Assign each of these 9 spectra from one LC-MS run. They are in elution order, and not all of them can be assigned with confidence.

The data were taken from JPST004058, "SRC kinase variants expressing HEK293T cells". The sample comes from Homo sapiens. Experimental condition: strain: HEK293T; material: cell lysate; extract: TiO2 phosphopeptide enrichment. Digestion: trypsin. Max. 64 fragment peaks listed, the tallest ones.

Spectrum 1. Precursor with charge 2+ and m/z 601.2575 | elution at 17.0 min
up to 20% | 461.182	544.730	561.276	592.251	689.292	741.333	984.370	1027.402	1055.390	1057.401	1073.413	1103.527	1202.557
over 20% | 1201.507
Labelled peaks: 461.182 (y3 +Y[Phospho]AK); 689.292 (y5 +VE); 741.333 (b5); 984.370 (b6 +Y[Phospho]); 1055.390 (b7 +A); 1027.402 (a7); 592.251 (p-H2O++); 1201.507 (p)
Top candidate: LY[Phospho]RVEY[Phospho]AK (high, 90%)
Backbone bonds with an ion: 4 of 7
Organism: Homo sapiens

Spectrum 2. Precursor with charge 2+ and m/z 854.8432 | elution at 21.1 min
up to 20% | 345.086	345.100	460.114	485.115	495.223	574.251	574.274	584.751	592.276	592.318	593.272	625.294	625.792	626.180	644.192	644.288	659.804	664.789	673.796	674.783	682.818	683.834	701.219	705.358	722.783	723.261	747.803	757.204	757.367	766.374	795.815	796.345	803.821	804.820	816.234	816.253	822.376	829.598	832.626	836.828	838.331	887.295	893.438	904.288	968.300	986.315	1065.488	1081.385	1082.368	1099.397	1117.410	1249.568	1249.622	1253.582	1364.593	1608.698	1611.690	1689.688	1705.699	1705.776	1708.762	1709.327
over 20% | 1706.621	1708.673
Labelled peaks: 495.223 (y4); 592.276 (y5 +P); 705.358 (y6 +L); 893.438 (y8 +ST); 1065.488 (y10 +GD); 1249.568 (y12 +PS); 625.294 (y12++); 1364.593 (y13 +D); 345.086 (b2 +TY[Phospho]); 460.114 (b3 +D); 644.192 (b5 +PS); 701.219 (b6 +G); 816.253 (b7 +D); 1117.410 (b10 +STL); 574.274 (y5-H2O); 673.796 (y13-H2O++); 795.815 (y14-NH3++); 626.180 (b5-H2O); 986.315 (b9-H2O); 1099.397 (b10-H2O); 1708.673 (p)
Top candidate: TY[Phospho]DPSGDSTLPTC[Carbamidomethyl]SK (very high, 99%)
Backbone bonds with an ion: 8 of 14
Organism: Homo sapiens

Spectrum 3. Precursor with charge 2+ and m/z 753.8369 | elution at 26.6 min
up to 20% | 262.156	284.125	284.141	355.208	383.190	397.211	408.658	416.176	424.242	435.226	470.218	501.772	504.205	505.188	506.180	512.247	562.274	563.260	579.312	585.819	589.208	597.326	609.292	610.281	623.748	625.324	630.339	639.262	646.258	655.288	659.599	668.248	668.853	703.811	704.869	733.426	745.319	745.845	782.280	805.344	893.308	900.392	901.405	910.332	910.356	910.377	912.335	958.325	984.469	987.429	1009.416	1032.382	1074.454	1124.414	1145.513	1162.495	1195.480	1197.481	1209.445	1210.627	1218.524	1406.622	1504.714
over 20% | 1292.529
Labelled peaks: 505.188 (y3 +Y[Phospho]SR); 668.248 (y4 +Y); 782.280 (y5 +N); 910.356 (y6 +Q); 1009.416 (y7 +V); 1195.480 (y9 +AD); 1292.529 (y10 +P); 597.326 (b6); 893.308 (y6-NH3); 579.312 (b6-H2O); 984.469 (b9-H2O); 745.319 (p-NH3++); 284.125 (int PAD); 383.190 (int PADV); 397.211 (int LPAD)
Top candidate: TLPADVQNYY[Phospho]SR (high, 90%); else TLPADVQNY[Phospho]YSR (very low, 5%)
The doubt is over which residue is modified.
Backbone bonds with an ion: 7 of 11
Organism: Homo sapiens

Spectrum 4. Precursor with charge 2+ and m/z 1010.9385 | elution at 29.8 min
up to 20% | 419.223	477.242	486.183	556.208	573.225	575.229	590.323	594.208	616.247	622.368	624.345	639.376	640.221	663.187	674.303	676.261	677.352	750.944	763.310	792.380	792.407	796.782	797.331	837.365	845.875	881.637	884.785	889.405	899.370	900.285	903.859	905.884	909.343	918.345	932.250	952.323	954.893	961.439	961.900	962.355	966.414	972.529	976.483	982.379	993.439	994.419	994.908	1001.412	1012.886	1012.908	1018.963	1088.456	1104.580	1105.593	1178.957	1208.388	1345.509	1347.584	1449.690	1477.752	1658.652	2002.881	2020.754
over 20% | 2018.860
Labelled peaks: 477.242 (y4); 590.323 (y5 +L); 677.352 (y6 +S); 792.380 (y7 +D); 1104.580 (y10 +QAL); 1347.584 (y11 +Y[Phospho]); 674.303 (y11++); 845.875 (y14++ +NQT); 573.225 (b5); 1658.652 (b14); 837.365 (y14-NH3++); 556.208 (b5-NH3); 900.285 (b7-NH3); 1105.593 (y10 13C)
Top candidate: NSENQTY[Phospho]QALDSLNTSR (high, 85%); else none of these (very low, 15%)
Backbone bonds with an ion: 9 of 16
Organism: Homo sapiens

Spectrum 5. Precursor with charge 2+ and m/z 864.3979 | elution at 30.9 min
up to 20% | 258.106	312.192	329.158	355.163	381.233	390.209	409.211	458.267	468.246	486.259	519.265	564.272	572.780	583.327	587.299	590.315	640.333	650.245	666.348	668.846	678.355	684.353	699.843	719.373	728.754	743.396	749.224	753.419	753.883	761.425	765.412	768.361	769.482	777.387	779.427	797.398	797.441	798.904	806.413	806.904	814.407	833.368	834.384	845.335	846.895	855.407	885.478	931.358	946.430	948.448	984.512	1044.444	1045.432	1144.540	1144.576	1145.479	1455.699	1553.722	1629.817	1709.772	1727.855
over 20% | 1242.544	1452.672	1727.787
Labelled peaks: 390.209 (y3 +NTR); 931.358 (y8); 1044.444 (y9 +I); 1145.479 (y10 +T); 1242.544 (y11 +P); 1452.672 (y13 +PL); 1553.722 (y14 +T); 486.259 (b5); 684.353 (b7 +PT); 797.441 (b8 +I); 833.368 (y8-H3PO4); 1144.576 (y11-H3PO4); 572.780 (y11-H3PO4++); 768.361 (y14-H2O++); 258.106 (b3-H2O); 355.163 (b4-H2O); 468.246 (b5-H2O); 666.348 (b7-H2O); 779.427 (b8-H2O); 946.430 (b9-H2O); 1455.699 (b15-H3PO4); 855.407 (p-H2O++); 1727.787 (p); 312.192 (int TPL)
Top candidate: SSTPLPTIS[Phospho]SSAENTR (low, 50%); else SSTPLPTISSS[Phospho]AENTR (very low, 25%); else SSTPLPTISS[Phospho]SAENTR (very low, 20%)
The doubt is over which residue is modified.
Organism: Homo sapiens

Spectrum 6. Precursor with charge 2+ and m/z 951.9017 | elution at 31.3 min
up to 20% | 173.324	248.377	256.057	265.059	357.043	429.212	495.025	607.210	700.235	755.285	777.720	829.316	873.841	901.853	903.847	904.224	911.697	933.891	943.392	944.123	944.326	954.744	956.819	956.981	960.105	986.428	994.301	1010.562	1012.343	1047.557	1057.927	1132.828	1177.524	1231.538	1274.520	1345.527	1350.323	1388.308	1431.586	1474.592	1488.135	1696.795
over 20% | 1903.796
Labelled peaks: 1274.520 (y12); 1345.527 (y13 +A); 1474.592 (y14 +E); 429.212 (b3 +WLE); 943.392 (p-NH3++)
Top candidate: WLEEADSSTGS[Phospho]PTSIDK (very low, 25%); else WLEEADSSTGSPTS[Phospho]IDK (very low, 10%); else WLEEADSSTGSPT[Phospho]SIDK (very low, 5%); else WLEEADSS[Phospho]TGSPTSIDK (very low, 5%); else none of these (low, 55%)
The doubt is over which residue is modified.

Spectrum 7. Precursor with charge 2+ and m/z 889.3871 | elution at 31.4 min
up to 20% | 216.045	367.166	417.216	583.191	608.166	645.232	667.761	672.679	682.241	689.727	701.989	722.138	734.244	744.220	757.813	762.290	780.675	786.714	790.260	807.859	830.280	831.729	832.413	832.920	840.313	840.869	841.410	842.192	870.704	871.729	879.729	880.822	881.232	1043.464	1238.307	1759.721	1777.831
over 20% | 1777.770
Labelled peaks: 807.859 (y14++); 417.216 (b4); 1777.770 (p)
Top candidate: YPGVSNY[Phospho]QVEEDIGK (low, 50%); else YPGVS[Phospho]NYQVEEDIGK (very low, 10%); else none of these (low, 40%)
The doubt is over which residue is modified.

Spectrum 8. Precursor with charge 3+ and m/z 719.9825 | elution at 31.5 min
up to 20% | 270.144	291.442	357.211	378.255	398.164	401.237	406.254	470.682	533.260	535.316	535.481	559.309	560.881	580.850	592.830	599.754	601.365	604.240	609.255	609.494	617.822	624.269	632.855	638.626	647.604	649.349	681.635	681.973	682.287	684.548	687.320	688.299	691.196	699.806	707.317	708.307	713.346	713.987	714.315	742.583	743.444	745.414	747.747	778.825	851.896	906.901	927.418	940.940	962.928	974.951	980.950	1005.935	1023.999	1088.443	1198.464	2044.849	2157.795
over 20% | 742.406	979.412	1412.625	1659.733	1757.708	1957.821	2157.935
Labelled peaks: 1757.708 (y15); 624.269 (y16+++ +L); 1957.821 (y17 +S); 979.412 (y17++); 2044.849 (y18 +S); 682.287 (y18+++); 401.237 (b4); 1659.733 (y15-H3PO4); 270.144 (b3-H2O); 687.320 (p-H3PO4+++); 713.987 (p-H2O+++); 714.315 (p-NH3+++); 2157.935 (p)
Top candidate: LSSLGEEMREDGLS[Phospho]PNESK (low, 55%); else LSSLGEEMREDGLSPNES[Phospho]K (very low, 5%); else none of these (low, 40%)
The doubt is over which residue is modified.

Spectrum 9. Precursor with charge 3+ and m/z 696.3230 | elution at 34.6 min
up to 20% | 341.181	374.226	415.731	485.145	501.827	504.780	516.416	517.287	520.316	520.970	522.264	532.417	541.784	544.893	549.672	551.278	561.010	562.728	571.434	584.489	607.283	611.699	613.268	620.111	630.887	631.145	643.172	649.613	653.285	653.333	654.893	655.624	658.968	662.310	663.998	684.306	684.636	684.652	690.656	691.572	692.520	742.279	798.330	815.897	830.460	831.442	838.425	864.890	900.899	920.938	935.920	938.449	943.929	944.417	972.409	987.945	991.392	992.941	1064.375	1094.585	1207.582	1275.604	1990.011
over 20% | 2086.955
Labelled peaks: 653.285 (y5); 864.890 (y15++); 943.929 (y17++ +SA); 653.333 (b13++); 815.897 (y15-H3PO4++); 938.449 (y18-H3PO4++); 341.181 (b4-H2O); 690.656 (p-NH3+++); 2086.955 (p)
Top candidate: LSSASTGKPPLS[Phospho]VEDDFEK (low, 50%); else LSSAS[Phospho]TGKPPLSVEDDFEK (very low, 20%); else LSSAST[Phospho]GKPPLSVEDDFEK (very low, 15%)
The doubt is over which residue is modified.